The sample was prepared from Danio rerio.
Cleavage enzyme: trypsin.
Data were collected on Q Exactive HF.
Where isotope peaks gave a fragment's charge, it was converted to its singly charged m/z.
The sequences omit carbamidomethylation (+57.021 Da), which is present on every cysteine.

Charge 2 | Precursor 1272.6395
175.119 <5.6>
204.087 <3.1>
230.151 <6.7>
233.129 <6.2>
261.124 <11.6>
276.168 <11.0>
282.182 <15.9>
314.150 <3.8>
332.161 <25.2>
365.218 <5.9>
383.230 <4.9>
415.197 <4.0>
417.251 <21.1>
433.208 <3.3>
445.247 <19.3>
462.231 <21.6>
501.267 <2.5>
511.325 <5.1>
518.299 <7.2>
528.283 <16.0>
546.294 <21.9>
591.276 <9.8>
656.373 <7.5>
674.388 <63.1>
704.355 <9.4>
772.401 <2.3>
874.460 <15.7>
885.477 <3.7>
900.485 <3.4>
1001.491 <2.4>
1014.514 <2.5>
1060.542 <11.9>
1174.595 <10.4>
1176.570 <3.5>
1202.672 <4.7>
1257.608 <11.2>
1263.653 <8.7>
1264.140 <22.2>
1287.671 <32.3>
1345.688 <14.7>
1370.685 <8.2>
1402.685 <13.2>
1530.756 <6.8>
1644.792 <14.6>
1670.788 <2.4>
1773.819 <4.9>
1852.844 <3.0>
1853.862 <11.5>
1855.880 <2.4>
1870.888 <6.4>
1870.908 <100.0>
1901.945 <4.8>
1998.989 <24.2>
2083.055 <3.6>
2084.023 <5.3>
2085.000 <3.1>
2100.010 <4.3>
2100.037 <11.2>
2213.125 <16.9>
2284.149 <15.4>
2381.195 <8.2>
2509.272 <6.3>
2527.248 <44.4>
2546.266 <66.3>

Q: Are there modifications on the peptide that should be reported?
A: No, there is none to report.

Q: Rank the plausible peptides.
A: {"YPALTKPENQDINWGLLEGETR": "confident"}

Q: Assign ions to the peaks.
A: y1 (175.119); y2 (276.168); y4 (462.231); y5 (591.276); y6 (704.355); y8 (874.460); y9 (1060.542); y10 (1174.595); y11 (1287.671); y12 (1402.685); y13 (1530.756); y14 (1644.792); y15 (1773.819); y16 (1870.888); y17 (1998.989); y18 (2100.037); y19 (2213.125); y20 (2284.149); y21 (2381.195); b2 (261.124); b3 (332.161); b4 (445.247); b5 (546.294); b6 (674.388); b8 (900.485); b9 (1014.514); b11 (1257.608); b12 (1370.685); b14 (1670.788); b18 (2083.055); y16-NH3 (1853.862); b3-H2O (314.150); b5-H2O (528.283); b6-H2O (656.373); b21-H2O(2+) (1176.570); a2 (233.129); a4 (417.251); a5 (518.299); p-H2O(2+) (1263.653); p-NH3(2+) (1264.140); int. TK (230.151); int. PAL (282.182); int. PALT (383.230); int. PALTK (511.325)

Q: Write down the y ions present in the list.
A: y1, y2, y4, y5, y6, y8, y9, y10, y11, y12, y13, y14, y15, y16, y17, y18, y19, y20 and y21.

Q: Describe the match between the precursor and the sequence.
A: Since the calculated m/z is 1272.6401, the error works out to -0.5 ppm.